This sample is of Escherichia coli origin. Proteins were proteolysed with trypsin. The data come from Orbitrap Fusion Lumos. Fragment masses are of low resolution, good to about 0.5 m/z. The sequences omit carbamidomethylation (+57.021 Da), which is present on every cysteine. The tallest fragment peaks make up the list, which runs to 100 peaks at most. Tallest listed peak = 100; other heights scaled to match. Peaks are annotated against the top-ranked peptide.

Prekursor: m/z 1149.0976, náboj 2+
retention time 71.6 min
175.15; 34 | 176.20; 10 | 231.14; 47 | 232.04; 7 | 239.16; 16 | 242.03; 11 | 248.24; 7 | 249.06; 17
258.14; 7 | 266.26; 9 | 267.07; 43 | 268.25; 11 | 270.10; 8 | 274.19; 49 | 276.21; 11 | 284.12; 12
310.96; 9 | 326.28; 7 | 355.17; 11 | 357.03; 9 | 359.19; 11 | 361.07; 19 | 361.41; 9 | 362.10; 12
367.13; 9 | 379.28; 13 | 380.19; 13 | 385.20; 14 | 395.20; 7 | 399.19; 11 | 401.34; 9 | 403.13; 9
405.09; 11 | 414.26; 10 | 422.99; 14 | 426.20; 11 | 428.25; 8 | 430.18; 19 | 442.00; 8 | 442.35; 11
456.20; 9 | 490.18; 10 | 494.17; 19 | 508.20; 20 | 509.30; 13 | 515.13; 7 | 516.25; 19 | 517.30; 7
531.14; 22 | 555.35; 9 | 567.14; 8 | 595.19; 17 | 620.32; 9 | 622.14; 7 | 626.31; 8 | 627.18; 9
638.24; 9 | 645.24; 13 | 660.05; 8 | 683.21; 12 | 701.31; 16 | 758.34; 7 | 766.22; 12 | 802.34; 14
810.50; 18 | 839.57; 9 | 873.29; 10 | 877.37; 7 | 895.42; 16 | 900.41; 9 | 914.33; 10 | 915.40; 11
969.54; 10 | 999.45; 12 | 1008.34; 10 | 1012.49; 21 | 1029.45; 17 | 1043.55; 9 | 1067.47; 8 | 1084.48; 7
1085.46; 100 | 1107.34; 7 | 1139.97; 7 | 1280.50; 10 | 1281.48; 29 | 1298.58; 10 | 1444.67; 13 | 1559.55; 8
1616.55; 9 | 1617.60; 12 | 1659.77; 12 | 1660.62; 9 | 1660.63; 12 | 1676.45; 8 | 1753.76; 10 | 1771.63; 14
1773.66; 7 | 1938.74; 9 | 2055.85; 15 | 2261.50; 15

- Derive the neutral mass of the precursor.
  2296.181 Da, obtained as 2 × (m/z − 1.00728).

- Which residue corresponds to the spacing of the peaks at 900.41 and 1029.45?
  gap=129.04; residue=glutamate (E); residue mass=129.04

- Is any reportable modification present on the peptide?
  Negative.

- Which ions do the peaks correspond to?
  175.15 (y1 +R); 274.19 (y2 +V); 403.13 (y3 +E); 516.25 (y4 +I); 645.24 (y5 +E); 900.41 (y7 +VR); 1029.45 (y8 +E); 1298.58 (y11 +PGD); 810.50 (y14(2+) +SAY); 895.42 (y16(2+) +IG); 2055.85 (y18 +HE); 242.03 (b2 +IK); 379.28 (b3 +H); 508.20 (b4 +E); 999.45 (b9); 385.20 (y3-18); 1280.50 (y11-18); 1444.67 (y12-17); 1659.77 (y15-17); 361.07 (b3-18); 490.18 (b4-18); 1012.49 (y8-17 or b18(2+)); 1139.97 (prec-18(2+)); 517.30 (y4+i); 1660.62 (y15-17+i)

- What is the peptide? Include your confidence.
    IKHEIGSAYPGDEVREIEVR [secure]